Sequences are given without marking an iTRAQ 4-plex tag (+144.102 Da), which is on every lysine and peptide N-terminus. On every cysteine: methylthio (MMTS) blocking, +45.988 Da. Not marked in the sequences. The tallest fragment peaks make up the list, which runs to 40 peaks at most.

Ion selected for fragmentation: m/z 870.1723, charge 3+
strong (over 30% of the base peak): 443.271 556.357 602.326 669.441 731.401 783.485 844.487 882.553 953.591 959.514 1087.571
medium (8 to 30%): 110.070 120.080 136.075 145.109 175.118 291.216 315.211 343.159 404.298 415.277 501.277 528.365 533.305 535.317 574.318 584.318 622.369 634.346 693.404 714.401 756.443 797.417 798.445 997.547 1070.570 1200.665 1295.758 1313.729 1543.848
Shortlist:
1. GLQIINVALGGDLLQDLPTSIGTR | 0.99
Molecular formula: C112[13C]3H198N31[15N]O36; Monoisotopic mass: 2607.4718 Da; Precursor mass error: +8.9 ppm; Backbone bonds with an ion: 16 of 23; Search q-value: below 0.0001; Source protein: Gamma-glutamyl-gamma-aminobutyrate hydrolase family protein (DN052_08990, A0A2W1K223); Position in protein: 113-136; Organism: Acidithiobacillus ferrooxidans
Explained peaks:
| m/z | ion |
|---|---|
| 145.109 | tag ion |
| 175.118 | y_1 |
| 315.211 | b_2 |
| 343.159 | internal LGGD |
| 415.277 | a_3 |
| 443.271 | b_3 |
| 528.365 | a_4 |
| 533.305 | y_5 |
| 556.357 | b_4 |
| 634.346 | y_6 |
| 669.441 | b_5 |
| 731.401 | y_7 |
| 783.485 | b_6 |
| 844.487 | y_8 |
| 882.553 | b_7 |
| 953.591 | b_8 |
| 959.514 | y_9 |
| 1087.571 | y_10 |
| 1200.665 | y_11 |
| 1295.758 | b_12 |
| 1313.729 | y_12 |

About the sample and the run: The sample originates from Acidithiobacillus ferrooxidans ATCC 53993. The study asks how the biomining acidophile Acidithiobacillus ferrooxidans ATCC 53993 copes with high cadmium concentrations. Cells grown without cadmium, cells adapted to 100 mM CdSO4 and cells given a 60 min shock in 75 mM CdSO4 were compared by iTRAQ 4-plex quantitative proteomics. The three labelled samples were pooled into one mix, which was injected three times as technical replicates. Sample conditions: strain: ATCC 53993; material: cells; itraq mix: control (114), adapted to 100 mM CdSO4 (115), 60 min shock in 75 mM CdSO4 (116). Proteolytic enzyme: trypsin. Analysis was carried out on TripleTOF 5600.